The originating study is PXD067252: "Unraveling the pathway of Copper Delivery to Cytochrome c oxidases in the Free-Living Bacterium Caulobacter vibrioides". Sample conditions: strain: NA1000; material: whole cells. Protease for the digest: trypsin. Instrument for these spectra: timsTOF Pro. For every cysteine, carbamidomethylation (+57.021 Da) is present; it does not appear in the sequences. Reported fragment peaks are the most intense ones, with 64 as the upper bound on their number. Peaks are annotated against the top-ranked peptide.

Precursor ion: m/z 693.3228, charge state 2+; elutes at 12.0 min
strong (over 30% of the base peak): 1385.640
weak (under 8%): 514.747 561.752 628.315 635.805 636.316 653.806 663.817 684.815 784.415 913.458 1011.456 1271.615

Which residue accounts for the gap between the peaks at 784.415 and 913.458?
For a gap of 129.043, the match is glutamate (E), with residue mass 129.043.

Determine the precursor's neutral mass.
Taking the proton mass 1.00728 off the m/z and then multiplying by 2 gives 1384.631 Da.

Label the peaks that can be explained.
y8(2+) = 514.747, y5 = 628.315, y10(2+) = 635.805, parent-NH3(2+) = 684.815, y6 = 784.415, y7 = 913.458, y8-NH3 = 1011.456, parent = 1385.640

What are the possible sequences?
DIEDERHNTTR
P(correct): 99%

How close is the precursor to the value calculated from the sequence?
From the calculated m/z, 693.3238, an error of -1.5 ppm follows.

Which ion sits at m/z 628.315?
The identity of the m/z 628.315 peak is y5: the last 5 residues (HNTTR), charge 1+.

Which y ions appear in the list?
y5, y6, y7, y8 and y10.

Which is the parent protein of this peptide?
prephenate dehydratase (CCNA_03028, A0A0H3CAK0), residues 165 to 175.